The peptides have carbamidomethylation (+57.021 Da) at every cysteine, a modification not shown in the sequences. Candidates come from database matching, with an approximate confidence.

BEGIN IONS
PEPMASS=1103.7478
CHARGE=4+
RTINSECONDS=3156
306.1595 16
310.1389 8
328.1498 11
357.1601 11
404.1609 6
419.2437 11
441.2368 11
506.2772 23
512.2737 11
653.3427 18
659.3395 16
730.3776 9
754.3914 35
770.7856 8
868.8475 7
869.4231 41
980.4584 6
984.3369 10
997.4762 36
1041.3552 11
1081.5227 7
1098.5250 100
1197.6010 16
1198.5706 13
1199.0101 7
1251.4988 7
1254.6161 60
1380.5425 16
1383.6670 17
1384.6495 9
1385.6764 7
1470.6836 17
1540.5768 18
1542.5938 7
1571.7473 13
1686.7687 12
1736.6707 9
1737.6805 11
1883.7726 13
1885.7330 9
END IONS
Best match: DKCPCCYGPLECPVFPTELAFALDTSEGVTQDTFSLMR [99%]
Modified residues: only the fixed ones
Monoisotopic mass: 4410.9615 Da
Bonds covered: 22 of 37
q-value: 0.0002
Precursor neutral mass: 4410.962 Da
Order not shown by the fragments: D1-C3, P4-Y7, P9-L10, P13-V14, P16-L23, M37-R38
Identified fragments:
y2 306.1595
internal-PTE-H2O 310.1389
internal-PTE 328.1498
internal-CPV 357.1601
b3 404.1609
y3 419.2437
internal-PTEL 441.2368
y4 506.2772
internal-PTELA 512.2737
y5 653.3427
internal-PTELAF 659.3395
y6 754.3914
b12 2+ 770.7856
b14 2+ 868.8475
y7 869.4231
y8-NH3 980.4584
b7 984.3369
y8 997.4762
b8 1041.3552
y9 1098.5250
y10 1197.6010
b10 1251.4988
y11 1254.6161
b11 1380.5425
y12 1383.6670
y13 1470.6836
b12 1540.5768
y14 1571.7473
y15 1686.7687
b14 1736.6707
b14 isotope 1737.6805
b15 1883.7726

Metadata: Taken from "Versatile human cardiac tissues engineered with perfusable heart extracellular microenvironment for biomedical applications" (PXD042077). Organism of origin: Sus scrofa domesticus. The sample: material: decellularized heart extracellular matrix hydrogel. For digestion, trypsin was used. Spectra were acquired by HCD fragmentation; the instrument was Q Exactive HF.